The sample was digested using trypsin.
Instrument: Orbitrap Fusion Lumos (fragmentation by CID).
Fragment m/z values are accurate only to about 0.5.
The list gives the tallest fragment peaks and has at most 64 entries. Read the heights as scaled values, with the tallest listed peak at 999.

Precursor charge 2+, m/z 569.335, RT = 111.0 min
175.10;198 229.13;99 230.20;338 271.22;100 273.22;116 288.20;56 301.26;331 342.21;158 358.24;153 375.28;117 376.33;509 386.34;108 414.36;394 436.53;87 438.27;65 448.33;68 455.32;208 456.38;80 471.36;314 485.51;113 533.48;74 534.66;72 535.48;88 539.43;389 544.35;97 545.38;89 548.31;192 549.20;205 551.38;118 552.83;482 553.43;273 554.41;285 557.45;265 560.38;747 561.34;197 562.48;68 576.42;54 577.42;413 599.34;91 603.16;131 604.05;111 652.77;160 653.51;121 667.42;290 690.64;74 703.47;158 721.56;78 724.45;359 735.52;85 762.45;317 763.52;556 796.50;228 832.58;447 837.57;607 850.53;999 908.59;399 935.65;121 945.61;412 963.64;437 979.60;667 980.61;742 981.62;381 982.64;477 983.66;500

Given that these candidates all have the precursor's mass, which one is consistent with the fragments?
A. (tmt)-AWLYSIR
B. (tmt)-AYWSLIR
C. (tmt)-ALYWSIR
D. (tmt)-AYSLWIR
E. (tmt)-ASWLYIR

Answer C: (tmt)-ALYWSIR. Matched b and y ions per candidate: 8 for A, 6 for B, 12 for C, 7 for D and 7 for E.

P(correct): 99%
Explained peaks: 175.10 y(1), 271.22 y(2)-NH3, 273.22 a(1), 288.20 y(2), 301.26 b(1), 358.24 y(3)-NH3, 375.28 y(3), 386.34 a(2), 414.36 b(2), 544.35 y(4)-NH3, 560.38 prec-H2O++, 561.34 y(4), 562.48 y(4) isotope, 577.42 b(3), 724.45 y(5), 735.52 a(4), 763.52 b(4), 837.57 y(6), 850.53 b(5), 935.65 a(6), 945.61 b(6)-H2O, 963.64 b(6)